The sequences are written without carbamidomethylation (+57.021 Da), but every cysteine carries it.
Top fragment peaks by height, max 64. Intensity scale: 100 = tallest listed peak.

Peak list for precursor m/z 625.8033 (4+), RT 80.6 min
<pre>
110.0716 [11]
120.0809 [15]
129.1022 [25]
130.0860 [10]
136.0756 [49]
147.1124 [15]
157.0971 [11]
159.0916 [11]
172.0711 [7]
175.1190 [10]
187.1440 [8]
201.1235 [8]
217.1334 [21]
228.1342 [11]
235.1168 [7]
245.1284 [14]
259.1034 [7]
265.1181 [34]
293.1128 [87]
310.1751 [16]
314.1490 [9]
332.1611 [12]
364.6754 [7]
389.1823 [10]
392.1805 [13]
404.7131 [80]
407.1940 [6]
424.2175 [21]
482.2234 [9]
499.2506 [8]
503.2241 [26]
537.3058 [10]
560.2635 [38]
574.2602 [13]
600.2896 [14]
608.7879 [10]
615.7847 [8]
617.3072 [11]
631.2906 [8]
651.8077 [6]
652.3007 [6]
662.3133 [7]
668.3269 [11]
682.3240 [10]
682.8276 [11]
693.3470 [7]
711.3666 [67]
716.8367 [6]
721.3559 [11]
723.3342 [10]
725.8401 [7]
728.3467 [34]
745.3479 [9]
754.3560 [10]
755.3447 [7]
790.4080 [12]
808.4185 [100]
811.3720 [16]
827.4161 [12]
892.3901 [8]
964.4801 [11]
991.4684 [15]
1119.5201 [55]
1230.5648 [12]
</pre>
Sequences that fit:
* YEVPHEHVQPFSGNAPSSLNYK	0.99
Calculated mass: 2499.1819 Da; Mass error: +0.9 ppm; Bond coverage: 16 of 21; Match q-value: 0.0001; Protein's organism: Mus musculus; Stretches of unproven order: Y1-E2, P4-H7
Peaks accounted for:
<pre>
110.0716 [11] "immonium H"
120.0809 [15] "immonium F"
129.1022 [25] "y1-H2O+"
130.0860 [10] "y1-NH3+"
136.0756 [49] "immonium Y"
147.1124 [15] "y1+"
157.0971 [11] "none"
159.0916 [11] "none"
172.0711 [7] "int GN"
175.1190 [10] "none"
187.1440 [8] "none"
201.1235 [8] "int SL"
217.1334 [21] "int PF-CO"
228.1342 [11] "int VQ"
235.1168 [7] "int PH"
245.1284 [14] "int PF"
259.1034 [7] "int SGN"
265.1181 [34] "a2+"
293.1128 [87] "b2+"
310.1751 [16] "y2+"
314.1490 [9] "int PFS-H2O"
332.1611 [12] "int PFS"
364.6754 [7] "none"
389.1823 [10] "int PFSG"
392.1805 [13] "b3+"
404.7131 [80] "y7++"
407.1940 [6] "y3-NH3+"
424.2175 [21] "y3+"
482.2234 [9] "none"
499.2506 [8] "int PSSLN"
503.2241 [26] "int PFSGN"
537.3058 [10] "y4+"
560.2635 [38] "b9++"
574.2602 [13] "int PFSGNA"
600.2896 [14] "int PHEHV"
608.7879 [10] "b10++"
615.7847 [8] "none"
617.3072 [11] "none"
631.2906 [8] "none"
651.8077 [6] "none"
652.3007 [6] "none"
662.3133 [7] "int PSSLNY"
668.3269 [11] "none"
682.3240 [10] "b11++"
682.8276 [11] "y13-NH3++"
693.3470 [7] "none"
711.3666 [67] "y6+"
716.8367 [6] "b12-H2O++"
721.3559 [11] "none"
723.3342 [10] "none"
725.8401 [7] "b12++"
728.3467 [34] "int PHEHVQ"
745.3479 [9] "b13-H2O++"
754.3560 [10] "b13++"
755.3447 [7] "none"
790.4080 [12] "y7-H2O+"
808.4185 [100] "y7+"
811.3720 [16] "b14++"
827.4161 [12] "none"
892.3901 [8] "b7+"
964.4801 [11] "none"
991.4684 [15] "b8+"
1119.5201 [55] "b9+"
1230.5648 [12] "none"
</pre>

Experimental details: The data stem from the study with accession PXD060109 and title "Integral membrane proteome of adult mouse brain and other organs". In terms of species, the sample is from Mus musculus. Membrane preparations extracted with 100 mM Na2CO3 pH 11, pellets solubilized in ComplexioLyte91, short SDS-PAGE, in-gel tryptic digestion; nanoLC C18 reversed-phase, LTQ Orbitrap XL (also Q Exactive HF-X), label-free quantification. Sample conditions: genotype: wild type; material: intestine; extract: integral membrane fraction (carbonate-extracted); time: adult. Protein digestion was performed with trypsin.